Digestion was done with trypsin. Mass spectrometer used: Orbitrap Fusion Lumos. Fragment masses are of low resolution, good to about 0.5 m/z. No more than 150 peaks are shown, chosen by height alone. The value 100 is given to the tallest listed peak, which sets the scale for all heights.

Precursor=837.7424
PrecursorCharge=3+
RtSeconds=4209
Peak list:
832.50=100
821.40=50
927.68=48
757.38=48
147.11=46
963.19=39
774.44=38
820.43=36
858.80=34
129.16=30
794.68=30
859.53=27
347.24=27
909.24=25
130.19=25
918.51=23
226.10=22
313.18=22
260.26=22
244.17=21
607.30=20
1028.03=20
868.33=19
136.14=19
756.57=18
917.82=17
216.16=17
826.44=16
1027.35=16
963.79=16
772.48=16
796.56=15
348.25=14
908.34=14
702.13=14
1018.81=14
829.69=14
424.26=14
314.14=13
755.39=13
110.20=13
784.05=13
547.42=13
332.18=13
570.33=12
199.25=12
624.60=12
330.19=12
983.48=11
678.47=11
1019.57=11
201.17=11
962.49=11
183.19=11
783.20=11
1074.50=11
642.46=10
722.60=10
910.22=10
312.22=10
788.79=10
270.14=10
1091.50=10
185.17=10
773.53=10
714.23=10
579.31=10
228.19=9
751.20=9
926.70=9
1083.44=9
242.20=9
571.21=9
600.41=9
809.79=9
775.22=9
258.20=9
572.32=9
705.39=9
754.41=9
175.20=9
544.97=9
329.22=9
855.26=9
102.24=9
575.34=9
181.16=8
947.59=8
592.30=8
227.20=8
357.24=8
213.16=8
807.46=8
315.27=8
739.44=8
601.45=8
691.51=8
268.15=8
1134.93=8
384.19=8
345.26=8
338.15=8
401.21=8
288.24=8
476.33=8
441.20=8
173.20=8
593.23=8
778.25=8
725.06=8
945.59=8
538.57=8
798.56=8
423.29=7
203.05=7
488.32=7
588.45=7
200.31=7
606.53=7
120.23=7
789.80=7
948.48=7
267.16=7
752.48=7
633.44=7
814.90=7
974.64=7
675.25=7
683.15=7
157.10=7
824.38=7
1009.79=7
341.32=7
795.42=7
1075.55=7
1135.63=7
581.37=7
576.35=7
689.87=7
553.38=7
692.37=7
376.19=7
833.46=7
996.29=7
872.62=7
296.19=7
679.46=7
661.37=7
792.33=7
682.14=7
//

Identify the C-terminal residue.
Lysine, i.e. K.

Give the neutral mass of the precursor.
From (m/z − 1.00728) × 3 we get 2510.205 Da.

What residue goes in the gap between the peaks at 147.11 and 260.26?
For a gap of 113.15, the match is leucine or isoleucine (L/I), with residue mass 113.08.

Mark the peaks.
147.11 [y1+ +K]; 260.26 [y2+ +L]; 347.24 [y3+ +S]; 476.33 [y4+ +E]; 547.42 [y5+ +A]; 678.47 [y6+ +M]; 947.59 [y9+ +VAV]; 575.34 [y11++ +SD]; 702.13 [y13++ +RP]; 858.80 [y16++ +EAI]; 962.49 [y18++ +AH]; 1027.35 [y19++ +E]; 244.17 [b2+ +EN]; 588.45 [b5+ +SQE]; 996.29 [b9+]; 633.44 [b11++ +IR]; 832.50 [b15++]; 129.16 [y1-H2O+]; 242.20 [y2-H2O+]; 661.37 [y6-NH3+]; 226.10 [b2-H2O+]; 313.18 [b3-H2O+]; 441.20 [b4-H2O+]; 216.16 [a2+]; 1091.50 [b10-H2O+ or y20++]; 110.20 [H immonium]; 679.46 [y6+ 13C]

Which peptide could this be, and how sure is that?
ENSQEAHEAIRPSDVAVMAESLK (confidence 99%)

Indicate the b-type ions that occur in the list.
b2, b5, b9, b11 and b15.